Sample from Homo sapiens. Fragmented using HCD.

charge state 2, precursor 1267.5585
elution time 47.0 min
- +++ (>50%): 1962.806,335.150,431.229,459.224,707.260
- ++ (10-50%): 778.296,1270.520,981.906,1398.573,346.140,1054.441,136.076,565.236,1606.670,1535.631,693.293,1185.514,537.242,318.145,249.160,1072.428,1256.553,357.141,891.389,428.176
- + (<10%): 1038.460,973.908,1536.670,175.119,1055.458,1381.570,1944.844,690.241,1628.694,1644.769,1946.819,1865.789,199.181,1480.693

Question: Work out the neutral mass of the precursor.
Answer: It is 2533.102 Da, since (m/z − 1.00728) × 2 gives that value.

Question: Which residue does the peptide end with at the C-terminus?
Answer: Arginine (R)

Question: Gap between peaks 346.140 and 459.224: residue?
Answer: Observed 113.084, residue mass 113.084, matched to leucine or isoleucine (L/I).

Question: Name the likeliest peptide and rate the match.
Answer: [-17.0265]-QAYIIPSGDAHQSEYIAPC[+57.0215]DC[+57.0215]R
Estimated probability: 99%
Not ruled out: -

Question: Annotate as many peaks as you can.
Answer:
  136.08 immonium Y
  175.12 y1
  318.15 a3
  335.15 y2
  346.14 b3
  357.14 PSGD internal
  428.18 PSGDA internal
  431.23 a4
  459.22 b4
  565.24 PSGDAH internal
  690.24 y5-NH3
  707.26 y5
  778.30 y6
  891.39 y7
  981.91 y17++
  1038.46 y18++
  1054.44 y8
  1270.52 y10
  1398.57 y11
  1535.63 y12
  1606.67 y13
  1962.81 y17

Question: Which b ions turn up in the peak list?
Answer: b3 and b4.